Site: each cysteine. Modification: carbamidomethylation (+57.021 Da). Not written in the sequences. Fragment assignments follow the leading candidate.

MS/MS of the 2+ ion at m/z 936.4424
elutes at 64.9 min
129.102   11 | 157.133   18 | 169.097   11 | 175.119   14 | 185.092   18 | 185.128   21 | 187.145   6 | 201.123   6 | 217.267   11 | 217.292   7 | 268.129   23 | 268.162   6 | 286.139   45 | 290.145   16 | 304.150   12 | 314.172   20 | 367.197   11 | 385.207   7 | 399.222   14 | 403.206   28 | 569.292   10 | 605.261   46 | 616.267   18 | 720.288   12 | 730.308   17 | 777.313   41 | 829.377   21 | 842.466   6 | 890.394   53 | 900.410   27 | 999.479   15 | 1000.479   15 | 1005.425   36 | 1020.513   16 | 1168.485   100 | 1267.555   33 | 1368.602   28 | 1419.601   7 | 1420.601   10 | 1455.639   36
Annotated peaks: 175.119 -> y1+; 403.206 -> y3+; 605.261 -> y5+; 720.288 -> y6+; 777.313 -> y7+; 890.394 -> y8+; 1005.425 -> y9+; 1168.485 -> y10+; 1267.555 -> y11+; 1368.602 -> y12+; 1455.639 -> y13+; 304.150 -> b3+; 185.092 -> b2-H2O+; 286.139 -> b3-H2O+; 399.222 -> b4-H2O+; 201.123 -> int(LS)
Likeliest peptide: TTTLSTVYDLGDSDNNR [90%]
PTMs: none
Elemental formula: C76H122N22O33
Mass error: +8.4 ppm
Share of listed intensity explained: 61%
Bonds covered: 12 of 16
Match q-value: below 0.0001
Observed mass: 1870.870 Da
Probably mixed in: ALEVATTRPETM[Oxidation]FGDTAVAVNPNDDR, 3+, precursor 936.12. Ions: 185.128 -> b2+; 290.145 -> y2+; 314.172 -> b3+; 616.267 -> y5+; 730.308 -> y6+; 829.377 -> y7+; 842.466 -> b8+; 900.410 -> y8+; 999.479 -> y9+

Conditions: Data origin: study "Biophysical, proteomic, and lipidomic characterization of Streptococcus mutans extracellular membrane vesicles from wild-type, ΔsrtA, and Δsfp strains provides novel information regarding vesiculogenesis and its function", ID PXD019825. The biological source of the sample is Streptococcus mutans serotype C. Experimental condition: material: cytoplasmic membrane; medium: Terleckyj defined medium; genotype: srtA deletion. Digested with trypsin. The mass spectrometer used for acquisition was Q Exactive HF.